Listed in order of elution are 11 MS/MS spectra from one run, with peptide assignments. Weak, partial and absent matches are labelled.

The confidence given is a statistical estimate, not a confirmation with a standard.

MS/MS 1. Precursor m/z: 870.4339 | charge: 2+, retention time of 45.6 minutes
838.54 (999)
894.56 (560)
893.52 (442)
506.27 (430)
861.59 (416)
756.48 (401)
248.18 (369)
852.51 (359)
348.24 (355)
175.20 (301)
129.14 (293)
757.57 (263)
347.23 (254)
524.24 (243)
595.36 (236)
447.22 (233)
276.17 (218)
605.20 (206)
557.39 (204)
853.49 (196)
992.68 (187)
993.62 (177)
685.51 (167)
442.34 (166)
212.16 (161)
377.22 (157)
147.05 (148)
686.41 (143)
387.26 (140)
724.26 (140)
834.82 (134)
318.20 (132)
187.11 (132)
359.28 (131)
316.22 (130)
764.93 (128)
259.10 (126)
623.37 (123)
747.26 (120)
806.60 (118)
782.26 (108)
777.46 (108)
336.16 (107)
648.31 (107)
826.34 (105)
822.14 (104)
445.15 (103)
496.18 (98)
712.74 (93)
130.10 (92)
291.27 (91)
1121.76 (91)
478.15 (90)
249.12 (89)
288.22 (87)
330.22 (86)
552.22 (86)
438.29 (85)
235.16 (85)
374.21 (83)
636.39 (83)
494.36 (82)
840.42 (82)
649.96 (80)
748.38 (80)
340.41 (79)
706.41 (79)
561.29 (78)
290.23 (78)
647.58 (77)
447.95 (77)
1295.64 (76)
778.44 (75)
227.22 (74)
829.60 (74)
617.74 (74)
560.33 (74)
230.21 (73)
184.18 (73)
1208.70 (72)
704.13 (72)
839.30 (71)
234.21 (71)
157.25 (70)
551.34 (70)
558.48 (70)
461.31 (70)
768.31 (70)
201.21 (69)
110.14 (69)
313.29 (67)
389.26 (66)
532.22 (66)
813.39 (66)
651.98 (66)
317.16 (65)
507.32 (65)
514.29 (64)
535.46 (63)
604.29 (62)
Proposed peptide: ADEESSQ(deam)VHAQGLVIR 70% or ADEESSQVHAQ(deam)GLVIR 20%
Fragment matches for the leading candidate: 175.20 y1, 288.22 y2, 387.26 y3, 557.39 y5, 685.51 y6, 756.48 y7, 893.52 y8, 992.68 y9, 1121.76 y10, 561.29 y10²⁺, 1208.70 y11, 1295.64 y12, 777.46 y14²⁺, 187.11 b2, 316.22 b3, 445.15 b4, 532.22 b5, 514.29 b5-H2O, 861.59 p-H2O²⁺, 110.14 imm H, 558.48 y5 M+1

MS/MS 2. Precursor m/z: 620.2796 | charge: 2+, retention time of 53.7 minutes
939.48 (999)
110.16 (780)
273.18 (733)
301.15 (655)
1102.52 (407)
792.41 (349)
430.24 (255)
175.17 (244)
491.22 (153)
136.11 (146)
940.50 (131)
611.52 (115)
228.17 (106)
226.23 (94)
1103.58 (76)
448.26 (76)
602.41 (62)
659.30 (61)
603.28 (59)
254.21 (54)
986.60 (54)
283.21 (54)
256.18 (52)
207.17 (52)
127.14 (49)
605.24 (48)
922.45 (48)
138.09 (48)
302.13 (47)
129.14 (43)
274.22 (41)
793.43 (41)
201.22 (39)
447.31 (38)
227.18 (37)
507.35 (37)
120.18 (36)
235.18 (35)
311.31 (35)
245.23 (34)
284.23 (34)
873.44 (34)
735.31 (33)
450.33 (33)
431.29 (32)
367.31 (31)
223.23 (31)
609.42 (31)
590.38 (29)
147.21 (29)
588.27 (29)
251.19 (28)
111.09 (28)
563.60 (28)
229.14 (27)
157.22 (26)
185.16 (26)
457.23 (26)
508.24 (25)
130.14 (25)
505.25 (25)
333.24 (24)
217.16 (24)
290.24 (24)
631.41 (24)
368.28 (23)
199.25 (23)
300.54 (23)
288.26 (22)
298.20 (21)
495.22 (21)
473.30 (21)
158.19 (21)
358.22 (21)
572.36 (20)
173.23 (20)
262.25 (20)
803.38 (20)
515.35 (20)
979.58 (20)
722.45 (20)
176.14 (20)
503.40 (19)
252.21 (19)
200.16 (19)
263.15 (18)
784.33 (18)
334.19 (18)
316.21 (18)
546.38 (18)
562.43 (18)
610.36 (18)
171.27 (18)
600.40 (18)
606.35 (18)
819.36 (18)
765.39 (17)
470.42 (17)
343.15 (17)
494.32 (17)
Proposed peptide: HYFGINW(diox)DR 90%
Fragment matches: 175.17 y1, 290.24 y2, 508.24 y3, 735.31 y5, 792.41 y6, 939.48 y7, 1102.52 y8, 301.15 b2, 448.26 b3, 505.25 b4, 157.22 y1-H2O, 491.22 y3-NH3, 605.24 y4-NH3, 283.21 b2-H2O, 430.24 b3-H2O, 273.18 a2, 590.38 a5, 611.52 p-H2O²⁺, 120.18 imm F, 136.11 imm Y, 431.29 b3-H2O M+1, 606.35 y4-NH3 M+1, 793.43 y6 M+1, 940.50 y7 M+1, 1103.58 y8 M+1

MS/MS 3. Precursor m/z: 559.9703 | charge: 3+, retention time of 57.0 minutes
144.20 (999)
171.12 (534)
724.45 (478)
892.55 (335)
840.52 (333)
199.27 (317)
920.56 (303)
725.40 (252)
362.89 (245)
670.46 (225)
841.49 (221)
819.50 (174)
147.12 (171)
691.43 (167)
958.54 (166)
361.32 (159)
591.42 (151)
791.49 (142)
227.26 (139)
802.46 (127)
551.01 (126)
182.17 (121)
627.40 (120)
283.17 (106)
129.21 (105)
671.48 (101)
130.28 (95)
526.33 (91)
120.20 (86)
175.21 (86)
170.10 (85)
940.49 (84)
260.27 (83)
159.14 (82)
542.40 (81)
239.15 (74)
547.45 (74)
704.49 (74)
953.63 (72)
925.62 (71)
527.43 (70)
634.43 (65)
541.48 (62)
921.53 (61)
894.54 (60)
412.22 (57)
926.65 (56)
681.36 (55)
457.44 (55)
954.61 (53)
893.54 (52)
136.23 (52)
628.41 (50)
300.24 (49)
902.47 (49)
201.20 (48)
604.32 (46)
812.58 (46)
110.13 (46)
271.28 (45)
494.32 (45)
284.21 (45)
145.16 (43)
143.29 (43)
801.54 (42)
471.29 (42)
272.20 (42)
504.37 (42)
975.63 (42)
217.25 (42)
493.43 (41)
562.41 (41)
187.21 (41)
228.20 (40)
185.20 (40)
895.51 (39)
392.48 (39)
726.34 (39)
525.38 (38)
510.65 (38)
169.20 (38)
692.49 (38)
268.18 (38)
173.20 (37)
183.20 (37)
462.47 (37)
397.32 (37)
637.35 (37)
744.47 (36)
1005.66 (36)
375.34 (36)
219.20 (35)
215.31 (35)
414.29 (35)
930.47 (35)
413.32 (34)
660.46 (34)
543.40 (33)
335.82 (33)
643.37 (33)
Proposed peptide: RLAAEELGLPTSTYR via the M+1 peak 99%
Fragment matches: 175.21 y1, 526.33 y4, 627.40 y5, 724.45 y6, 362.89 y6²⁺, 894.54 y8, 504.37 y9²⁺, 171.12 b3²⁺, 541.48 b5, 840.52 b8, 953.63 b9, 819.50 y7-H2O, 129.21 a1, 670.46 b6 or b13²⁺, 136.23 imm Y, 628.41 y5 M+1, 725.40 y6 M+1, 841.49 b8 M+1, 895.51 y8 M+1, 954.61 b9 M+1

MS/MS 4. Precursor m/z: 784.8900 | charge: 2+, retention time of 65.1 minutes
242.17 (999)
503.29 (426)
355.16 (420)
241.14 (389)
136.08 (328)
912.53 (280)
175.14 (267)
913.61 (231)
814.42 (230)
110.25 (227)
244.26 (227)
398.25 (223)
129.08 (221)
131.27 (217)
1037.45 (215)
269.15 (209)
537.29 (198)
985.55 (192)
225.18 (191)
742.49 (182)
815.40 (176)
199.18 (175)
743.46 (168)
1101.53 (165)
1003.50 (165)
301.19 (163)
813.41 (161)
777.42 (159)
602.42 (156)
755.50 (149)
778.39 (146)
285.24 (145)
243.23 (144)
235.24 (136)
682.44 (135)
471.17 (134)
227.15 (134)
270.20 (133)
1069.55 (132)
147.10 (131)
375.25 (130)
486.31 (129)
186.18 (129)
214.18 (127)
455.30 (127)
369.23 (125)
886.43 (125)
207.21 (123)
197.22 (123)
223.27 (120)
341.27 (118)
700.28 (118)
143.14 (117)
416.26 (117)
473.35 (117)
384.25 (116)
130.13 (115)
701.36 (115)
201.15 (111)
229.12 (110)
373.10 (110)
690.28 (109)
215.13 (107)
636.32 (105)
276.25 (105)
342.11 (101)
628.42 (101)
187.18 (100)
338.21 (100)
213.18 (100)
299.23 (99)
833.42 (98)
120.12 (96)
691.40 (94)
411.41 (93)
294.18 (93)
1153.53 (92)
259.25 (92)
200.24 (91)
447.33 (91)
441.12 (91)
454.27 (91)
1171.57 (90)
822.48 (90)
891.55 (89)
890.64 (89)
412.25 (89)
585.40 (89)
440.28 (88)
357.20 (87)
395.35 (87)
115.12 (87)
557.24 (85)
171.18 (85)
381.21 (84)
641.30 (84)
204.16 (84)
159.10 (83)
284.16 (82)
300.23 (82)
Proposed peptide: (+26)-ELEGEGLNVVPC(cam)AR 35% or IQLIGGTWYGGEM(ox)K 10%
Fragment matches for the leading candidate: 175.14 y1, 503.29 y4, 602.42 y5, 701.36 y6, 815.40 y7, 985.55 y9, 1171.57 y11, 269.15 b2, 398.25 b3, 455.30 b4, 641.30 b6, 229.12 y2-NH3, 241.14 a2

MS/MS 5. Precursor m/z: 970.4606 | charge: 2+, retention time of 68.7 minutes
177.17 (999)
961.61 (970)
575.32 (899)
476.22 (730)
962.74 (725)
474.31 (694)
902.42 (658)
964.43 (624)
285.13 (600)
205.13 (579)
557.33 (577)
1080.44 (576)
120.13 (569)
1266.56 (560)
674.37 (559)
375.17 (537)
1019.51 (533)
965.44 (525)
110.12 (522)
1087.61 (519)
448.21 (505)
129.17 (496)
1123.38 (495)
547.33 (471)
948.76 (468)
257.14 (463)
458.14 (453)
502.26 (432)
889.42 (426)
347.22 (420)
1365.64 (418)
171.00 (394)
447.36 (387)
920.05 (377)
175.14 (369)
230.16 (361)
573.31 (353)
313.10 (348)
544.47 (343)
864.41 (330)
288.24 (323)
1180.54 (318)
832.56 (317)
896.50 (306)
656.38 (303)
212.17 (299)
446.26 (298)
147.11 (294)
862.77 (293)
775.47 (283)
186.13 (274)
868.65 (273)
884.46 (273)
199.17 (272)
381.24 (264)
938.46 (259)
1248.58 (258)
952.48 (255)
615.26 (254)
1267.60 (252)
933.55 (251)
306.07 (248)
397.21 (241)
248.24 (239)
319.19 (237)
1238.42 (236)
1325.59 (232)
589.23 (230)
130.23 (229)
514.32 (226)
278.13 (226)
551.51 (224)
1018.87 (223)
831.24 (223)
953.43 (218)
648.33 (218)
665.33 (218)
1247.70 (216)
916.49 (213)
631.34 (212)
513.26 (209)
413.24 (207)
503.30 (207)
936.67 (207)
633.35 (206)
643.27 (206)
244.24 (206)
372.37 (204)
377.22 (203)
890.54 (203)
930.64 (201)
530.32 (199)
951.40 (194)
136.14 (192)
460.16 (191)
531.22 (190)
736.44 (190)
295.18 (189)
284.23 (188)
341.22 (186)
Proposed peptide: TPGGYVVWDTGAAW(diox)QATK 90%
Fragment matches: 147.11 y1, 248.24 y2, 319.19 y3, 447.36 y4, 665.33 y5, 736.44 y6, 864.41 y8, 965.44 y9, 1080.44 y10, 1266.56 y11, 1365.64 y12, 920.05 y17²⁺, 199.17 b2, 313.10 b4, 476.22 b5, 575.32 b6, 674.37 b7, 129.17 y1-H2O, 648.33 y5-NH3, 1248.58 y11-H2O, 295.18 b4-H2O, 458.14 b5-H2O, 557.33 b6-H2O, 656.38 b7-H2O, 171.00 a2, 285.13 a4, 448.21 a5, 547.33 a6, 961.61 p-H2O²⁺, 136.14 imm Y, 1267.60 y11 M+1

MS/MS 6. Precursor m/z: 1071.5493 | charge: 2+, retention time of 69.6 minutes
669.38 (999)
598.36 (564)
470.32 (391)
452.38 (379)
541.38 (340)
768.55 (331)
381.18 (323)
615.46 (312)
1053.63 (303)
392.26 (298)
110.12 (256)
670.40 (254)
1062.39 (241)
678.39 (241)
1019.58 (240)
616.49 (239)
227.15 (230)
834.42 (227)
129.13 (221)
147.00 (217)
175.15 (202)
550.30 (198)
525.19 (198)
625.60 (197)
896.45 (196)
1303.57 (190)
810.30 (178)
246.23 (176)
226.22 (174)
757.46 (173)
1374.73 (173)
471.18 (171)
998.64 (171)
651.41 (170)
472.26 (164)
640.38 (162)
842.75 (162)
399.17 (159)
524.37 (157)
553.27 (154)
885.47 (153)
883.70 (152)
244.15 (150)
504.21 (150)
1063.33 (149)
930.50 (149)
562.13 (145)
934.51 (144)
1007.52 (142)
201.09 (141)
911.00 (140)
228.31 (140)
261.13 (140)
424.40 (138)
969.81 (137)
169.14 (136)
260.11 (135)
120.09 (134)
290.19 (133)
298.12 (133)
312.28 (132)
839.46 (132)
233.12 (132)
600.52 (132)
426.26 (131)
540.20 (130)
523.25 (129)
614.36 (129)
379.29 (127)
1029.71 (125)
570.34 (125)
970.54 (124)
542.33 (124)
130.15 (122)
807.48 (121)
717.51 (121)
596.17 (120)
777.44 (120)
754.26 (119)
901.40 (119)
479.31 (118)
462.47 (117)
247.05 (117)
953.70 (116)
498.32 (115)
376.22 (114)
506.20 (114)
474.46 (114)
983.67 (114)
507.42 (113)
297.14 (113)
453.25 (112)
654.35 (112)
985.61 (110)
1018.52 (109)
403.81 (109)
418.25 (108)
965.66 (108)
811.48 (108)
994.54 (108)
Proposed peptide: (+26)-SLATAAGAVAGGVAGQGVQSAMNK 90%
Fragment matches: 261.13 y2, 392.26 y3, 550.30 y5, 678.39 y6, 777.44 y7, 834.42 y8, 1019.58 y10, 1303.57 y14, 1374.73 y15, 227.15 b2, 298.12 b3, 399.17 b4, 470.32 b5, 541.38 b6, 598.36 b7, 669.38 b8, 768.55 b9, 839.46 b10, 896.45 b11, 129.13 y1-H2O, 244.15 y2-NH3, 381.18 b4-H2O, 452.38 b5-H2O, 523.25 b6-H2O, 651.41 b8-H2O, 570.34 a7, 453.25 b5-H2O M+1, 542.33 b6 M+1, 670.40 b8 M+1

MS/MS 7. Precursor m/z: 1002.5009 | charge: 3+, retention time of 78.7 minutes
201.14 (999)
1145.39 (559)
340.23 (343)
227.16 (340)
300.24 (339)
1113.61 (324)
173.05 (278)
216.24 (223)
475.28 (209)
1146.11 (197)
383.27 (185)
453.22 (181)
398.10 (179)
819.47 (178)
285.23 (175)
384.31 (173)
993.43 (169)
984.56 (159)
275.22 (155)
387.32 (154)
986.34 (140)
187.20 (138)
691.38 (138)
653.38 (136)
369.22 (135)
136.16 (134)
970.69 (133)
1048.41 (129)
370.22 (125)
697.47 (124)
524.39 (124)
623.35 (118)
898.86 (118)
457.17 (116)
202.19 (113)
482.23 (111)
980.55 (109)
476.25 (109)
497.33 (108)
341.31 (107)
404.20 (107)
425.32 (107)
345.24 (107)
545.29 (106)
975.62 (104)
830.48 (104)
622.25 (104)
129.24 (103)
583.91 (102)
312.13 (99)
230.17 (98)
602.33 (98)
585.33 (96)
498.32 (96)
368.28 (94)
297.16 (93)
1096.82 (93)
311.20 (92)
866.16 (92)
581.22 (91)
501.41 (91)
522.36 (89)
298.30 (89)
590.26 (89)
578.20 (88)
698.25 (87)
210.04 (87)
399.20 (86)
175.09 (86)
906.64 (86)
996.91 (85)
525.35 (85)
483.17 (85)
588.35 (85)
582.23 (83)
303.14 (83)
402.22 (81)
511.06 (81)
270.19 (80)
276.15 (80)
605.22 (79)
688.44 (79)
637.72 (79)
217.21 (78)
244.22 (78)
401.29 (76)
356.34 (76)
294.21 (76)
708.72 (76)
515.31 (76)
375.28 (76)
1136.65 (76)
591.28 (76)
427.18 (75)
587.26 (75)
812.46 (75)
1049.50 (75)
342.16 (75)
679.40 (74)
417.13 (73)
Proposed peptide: AEVSQSIPEILAEQQETM(ox)ALQTDAEKK via the M+2 peak 99%
Fragment matches: 275.22 y2, 404.20 y3, 475.28 y4, 590.26 y5, 691.38 y6, 819.47 y7, 975.62 y17²⁺, 688.44 y18³⁺, 1096.82 y19²⁺, 1145.39 y20²⁺, 201.14 b2, 300.24 b3, 515.31 b5, 602.33 b6, 812.46 b8, 369.22 b4-H2O, 497.33 b5-H2O, 585.33 b6-NH3, 387.32 b4 or y3-NH3

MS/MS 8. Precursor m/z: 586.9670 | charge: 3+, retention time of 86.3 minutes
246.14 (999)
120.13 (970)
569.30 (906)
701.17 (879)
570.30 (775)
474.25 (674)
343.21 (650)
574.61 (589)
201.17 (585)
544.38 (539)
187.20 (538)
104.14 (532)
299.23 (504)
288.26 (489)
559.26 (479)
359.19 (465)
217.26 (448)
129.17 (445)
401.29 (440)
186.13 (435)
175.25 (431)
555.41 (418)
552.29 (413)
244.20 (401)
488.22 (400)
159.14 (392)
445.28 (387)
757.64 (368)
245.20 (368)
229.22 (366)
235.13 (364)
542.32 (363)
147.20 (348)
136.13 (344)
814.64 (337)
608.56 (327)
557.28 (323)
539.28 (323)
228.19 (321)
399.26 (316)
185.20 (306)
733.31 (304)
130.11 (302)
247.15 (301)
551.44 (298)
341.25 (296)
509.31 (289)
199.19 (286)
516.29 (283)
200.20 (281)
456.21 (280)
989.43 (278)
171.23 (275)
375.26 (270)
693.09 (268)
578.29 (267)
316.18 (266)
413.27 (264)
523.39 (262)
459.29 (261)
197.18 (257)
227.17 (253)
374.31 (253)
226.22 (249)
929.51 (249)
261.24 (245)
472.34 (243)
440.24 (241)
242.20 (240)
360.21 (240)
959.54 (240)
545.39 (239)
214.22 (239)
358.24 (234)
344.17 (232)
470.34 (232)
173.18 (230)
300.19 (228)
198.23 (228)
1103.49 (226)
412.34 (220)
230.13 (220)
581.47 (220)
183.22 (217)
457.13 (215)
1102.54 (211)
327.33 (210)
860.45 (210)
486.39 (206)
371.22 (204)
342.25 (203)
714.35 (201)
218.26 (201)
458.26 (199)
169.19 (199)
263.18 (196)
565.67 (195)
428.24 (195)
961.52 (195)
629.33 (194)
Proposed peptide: MNIGQILETHLGM(diox)AAK 85%
Fragment matches: 147.20 y1, 509.31 y5, 860.45 y8, 989.43 y9, 1102.54 y10, 608.56 y11²⁺, 701.17 y13²⁺, 757.64 y14²⁺, 814.64 y15²⁺, 246.14 b2, 359.19 b3, 544.38 b5, 569.30 b10²⁺, 129.17 y1-H2O, 341.25 b3-H2O, 104.14 imm M, 545.39 b5 M+1

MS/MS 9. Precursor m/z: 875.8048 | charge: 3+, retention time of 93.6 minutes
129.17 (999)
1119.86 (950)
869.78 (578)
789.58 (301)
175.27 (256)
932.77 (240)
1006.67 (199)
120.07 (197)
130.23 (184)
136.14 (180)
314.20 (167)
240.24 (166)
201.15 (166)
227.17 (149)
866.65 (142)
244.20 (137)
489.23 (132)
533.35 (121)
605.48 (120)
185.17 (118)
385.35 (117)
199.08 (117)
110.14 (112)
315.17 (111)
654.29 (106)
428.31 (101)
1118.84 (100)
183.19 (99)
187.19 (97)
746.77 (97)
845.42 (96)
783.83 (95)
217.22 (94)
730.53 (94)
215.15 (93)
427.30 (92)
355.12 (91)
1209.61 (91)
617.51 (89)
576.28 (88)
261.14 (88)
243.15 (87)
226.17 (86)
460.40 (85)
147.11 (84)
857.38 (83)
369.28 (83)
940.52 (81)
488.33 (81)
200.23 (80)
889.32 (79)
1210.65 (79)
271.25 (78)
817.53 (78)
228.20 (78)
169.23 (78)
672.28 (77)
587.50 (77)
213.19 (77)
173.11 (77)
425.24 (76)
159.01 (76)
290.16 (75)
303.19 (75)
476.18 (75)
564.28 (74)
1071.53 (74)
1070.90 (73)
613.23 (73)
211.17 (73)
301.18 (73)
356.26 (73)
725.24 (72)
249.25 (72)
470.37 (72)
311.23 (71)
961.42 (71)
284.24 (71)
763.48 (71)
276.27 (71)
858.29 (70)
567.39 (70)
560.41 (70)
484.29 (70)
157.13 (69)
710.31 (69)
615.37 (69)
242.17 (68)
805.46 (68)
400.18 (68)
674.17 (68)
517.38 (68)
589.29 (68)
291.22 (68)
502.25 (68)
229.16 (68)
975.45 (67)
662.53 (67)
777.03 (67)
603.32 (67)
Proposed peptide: unassigned

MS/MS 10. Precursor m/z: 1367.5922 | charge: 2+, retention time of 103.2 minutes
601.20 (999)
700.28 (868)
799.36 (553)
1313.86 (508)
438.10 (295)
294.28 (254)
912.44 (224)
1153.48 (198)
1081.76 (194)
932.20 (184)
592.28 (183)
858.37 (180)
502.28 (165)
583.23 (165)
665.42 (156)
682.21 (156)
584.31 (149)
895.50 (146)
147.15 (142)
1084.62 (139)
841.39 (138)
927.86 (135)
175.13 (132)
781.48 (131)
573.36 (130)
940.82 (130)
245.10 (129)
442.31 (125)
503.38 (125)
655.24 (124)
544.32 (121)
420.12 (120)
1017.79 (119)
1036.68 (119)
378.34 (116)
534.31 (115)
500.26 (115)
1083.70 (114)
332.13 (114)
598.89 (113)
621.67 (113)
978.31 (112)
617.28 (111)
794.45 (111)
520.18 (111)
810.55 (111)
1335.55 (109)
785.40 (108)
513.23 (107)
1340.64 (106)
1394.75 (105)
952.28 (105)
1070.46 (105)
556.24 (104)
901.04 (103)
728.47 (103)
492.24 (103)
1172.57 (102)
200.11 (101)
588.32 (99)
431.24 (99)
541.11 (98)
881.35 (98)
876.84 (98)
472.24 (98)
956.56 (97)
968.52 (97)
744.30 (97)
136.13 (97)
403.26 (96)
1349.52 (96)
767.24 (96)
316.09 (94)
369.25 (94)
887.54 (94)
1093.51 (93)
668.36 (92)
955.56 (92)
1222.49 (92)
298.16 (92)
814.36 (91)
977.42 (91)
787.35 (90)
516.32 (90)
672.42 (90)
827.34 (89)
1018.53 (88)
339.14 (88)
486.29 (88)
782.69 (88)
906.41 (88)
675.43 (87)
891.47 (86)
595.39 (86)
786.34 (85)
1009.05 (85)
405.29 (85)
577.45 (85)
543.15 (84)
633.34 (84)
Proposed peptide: EGDNYVVLSDILGDEDHLGDM(ox)DFK and a sodium ion in place of a proton (+21.982 Da), position not fixed by the fragments 90%
Fragment matches: 147.15 y1, 294.28 y2, 556.24 y4, 728.47 y6, 841.39 y7, 978.31 y8, 1093.51 y9, 1222.49 y10, 968.52 y17²⁺, 438.10 b4, 601.20 b5, 700.28 b6, 799.36 b7, 912.44 b8, 1340.64 b12, 420.12 b4-H2O, 583.23 b5-H2O, 682.21 b6-H2O, 895.50 b8-NH3, 136.13 imm Y

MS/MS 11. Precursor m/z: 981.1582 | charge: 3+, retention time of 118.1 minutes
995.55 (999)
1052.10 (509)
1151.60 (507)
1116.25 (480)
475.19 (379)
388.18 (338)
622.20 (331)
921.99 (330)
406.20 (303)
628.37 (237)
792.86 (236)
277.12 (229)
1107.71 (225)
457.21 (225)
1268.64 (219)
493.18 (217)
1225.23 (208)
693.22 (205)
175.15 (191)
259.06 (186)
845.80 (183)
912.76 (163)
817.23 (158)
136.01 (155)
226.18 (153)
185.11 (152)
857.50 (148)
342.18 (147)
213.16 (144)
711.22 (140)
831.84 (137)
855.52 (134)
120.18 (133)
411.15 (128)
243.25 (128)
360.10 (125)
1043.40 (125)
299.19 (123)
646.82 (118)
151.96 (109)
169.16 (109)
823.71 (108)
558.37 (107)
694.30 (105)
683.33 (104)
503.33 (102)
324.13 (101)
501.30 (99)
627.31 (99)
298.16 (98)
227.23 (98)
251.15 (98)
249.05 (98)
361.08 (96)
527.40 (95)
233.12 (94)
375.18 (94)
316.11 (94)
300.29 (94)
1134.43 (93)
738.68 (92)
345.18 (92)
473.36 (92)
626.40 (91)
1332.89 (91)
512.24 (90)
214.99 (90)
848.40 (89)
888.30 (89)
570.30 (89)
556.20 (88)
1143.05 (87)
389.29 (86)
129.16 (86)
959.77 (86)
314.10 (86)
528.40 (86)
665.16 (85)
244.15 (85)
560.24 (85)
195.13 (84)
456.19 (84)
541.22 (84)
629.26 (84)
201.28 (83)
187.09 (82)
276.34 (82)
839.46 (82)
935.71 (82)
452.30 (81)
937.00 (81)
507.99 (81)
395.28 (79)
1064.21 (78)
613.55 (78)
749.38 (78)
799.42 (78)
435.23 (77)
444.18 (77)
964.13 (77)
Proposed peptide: (fo)-M(ox)TESFAQLFEESLKEIETRPGSIVR 90%
Fragment matches: 175.15 y1, 628.37 y6, 507.99 y9²⁺, 749.38 y13²⁺, 857.50 y15²⁺, 921.99 y16²⁺, 995.55 y17²⁺, 1052.10 y18²⁺, 1116.25 y19²⁺, 1151.60 y20²⁺, 1225.23 y21²⁺, 1268.64 y22²⁺, 277.12 b2, 406.20 b3, 493.18 b4, 711.22 b6, 259.06 b2-H2O, 388.18 b3-H2O, 475.19 b4-H2O, 622.20 b5-H2O, 683.33 a6, 693.22 y12²⁺ or b6-H2O, 120.18 imm F, 389.29 b3-H2O M+1, 629.26 y6 M+1

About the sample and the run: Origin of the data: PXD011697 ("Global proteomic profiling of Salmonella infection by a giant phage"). Digest: trypsin. MS instrument: Orbitrap Fusion Lumos. The fragment scans are low resolution (about ±0.5 m/z).